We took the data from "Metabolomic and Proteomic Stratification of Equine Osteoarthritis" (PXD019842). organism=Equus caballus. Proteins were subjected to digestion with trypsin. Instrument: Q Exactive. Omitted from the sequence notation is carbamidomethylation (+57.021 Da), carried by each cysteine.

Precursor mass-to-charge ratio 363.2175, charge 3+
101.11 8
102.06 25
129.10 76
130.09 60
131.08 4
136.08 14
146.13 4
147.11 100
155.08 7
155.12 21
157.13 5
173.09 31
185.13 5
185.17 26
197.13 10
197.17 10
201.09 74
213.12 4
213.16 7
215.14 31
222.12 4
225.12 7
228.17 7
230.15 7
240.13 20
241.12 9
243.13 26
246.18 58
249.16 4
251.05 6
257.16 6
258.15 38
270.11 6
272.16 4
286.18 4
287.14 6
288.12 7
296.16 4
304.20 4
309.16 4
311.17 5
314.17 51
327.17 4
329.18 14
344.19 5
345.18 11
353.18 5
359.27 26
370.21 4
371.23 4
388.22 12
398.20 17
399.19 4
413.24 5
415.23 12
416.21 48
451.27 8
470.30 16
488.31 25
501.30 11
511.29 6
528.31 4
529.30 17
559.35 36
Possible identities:
1. KQ(+0.98)SALAELVK (98%)
Modified residues: deamidation on Q2
Molecular formula: C48H86N12O16
Error: +2.0 ppm
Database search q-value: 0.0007
Species: Equus caballus
Residues whose order the peaks leave open: K1-Q2
Peaks accounted for: y1+ at 147.11 | y2+ at 246.18 | y3+ at 359.27 | y4+ at 488.31 | y5+ at 559.35 | b2+ at 258.15 | b3+ at 345.18 | b3++ at 173.09 | b4+ at 416.21 | b5+ at 529.30 | y1-H2O+ at 129.10 | y1-NH3+ at 130.09 | y2-H2O+ at 228.17 | y4-H2O+ at 470.30 | b2-H2O+ at 240.13 | b2-NH3+ at 241.12 | b3-H2O+ at 327.17 | b4-H2O+ at 398.20 | b4-NH3+ at 399.19 | b5-H2O+ at 511.29 | a1+ at 101.11 | a2+ at 230.15 | a4+ at 388.22 | a5+ at 501.30 | int(AL-CO) at 157.13 | int(AL) at 185.13 | int(LV-CO) at 185.17 | int(AE) at 201.09 | int(LV) at 213.16 | int(EL-CO) at 215.14 | int(EL-H2O) at 225.12 | int(EL) at 243.13 | int(Q(+0.98)SA-H2O) at 270.11 | int(SAL) at 272.16 | int(Q(+0.98)SA) at 288.12 | int(LAE-H2O) at 296.16 | int(LAE) at 314.17 | int(AELV) at 413.24 | imm(E) at 102.06